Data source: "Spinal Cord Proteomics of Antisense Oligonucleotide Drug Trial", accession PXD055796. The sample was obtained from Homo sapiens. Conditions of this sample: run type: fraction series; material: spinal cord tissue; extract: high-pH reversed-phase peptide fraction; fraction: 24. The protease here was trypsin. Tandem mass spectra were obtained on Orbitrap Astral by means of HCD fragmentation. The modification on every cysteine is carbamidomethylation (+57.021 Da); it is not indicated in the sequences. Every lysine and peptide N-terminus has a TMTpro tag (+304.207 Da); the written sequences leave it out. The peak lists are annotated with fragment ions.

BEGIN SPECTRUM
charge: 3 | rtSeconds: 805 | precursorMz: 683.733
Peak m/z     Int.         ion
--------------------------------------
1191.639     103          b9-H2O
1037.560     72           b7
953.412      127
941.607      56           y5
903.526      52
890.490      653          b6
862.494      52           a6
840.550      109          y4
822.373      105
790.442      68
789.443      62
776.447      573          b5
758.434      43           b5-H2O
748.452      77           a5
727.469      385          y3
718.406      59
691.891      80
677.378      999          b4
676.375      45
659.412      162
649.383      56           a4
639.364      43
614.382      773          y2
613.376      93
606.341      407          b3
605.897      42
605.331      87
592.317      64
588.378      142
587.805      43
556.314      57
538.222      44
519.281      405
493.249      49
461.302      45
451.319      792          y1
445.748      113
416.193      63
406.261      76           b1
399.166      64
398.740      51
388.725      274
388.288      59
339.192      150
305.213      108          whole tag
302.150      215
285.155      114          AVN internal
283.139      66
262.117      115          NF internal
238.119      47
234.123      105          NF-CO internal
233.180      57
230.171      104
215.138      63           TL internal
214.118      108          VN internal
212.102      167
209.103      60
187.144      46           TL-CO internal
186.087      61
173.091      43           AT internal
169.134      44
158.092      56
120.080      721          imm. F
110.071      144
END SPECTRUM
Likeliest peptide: TAEAVNFATLLYK
Confidence: 99%
Other possibilities: -
Intensity explained: 64%
Cleavages seen: 11 of 12
From protein: Ankyrin-1 (ANK1, P16157)
Location: 1219-1231
Residues whose order the peaks leave open: A2-E3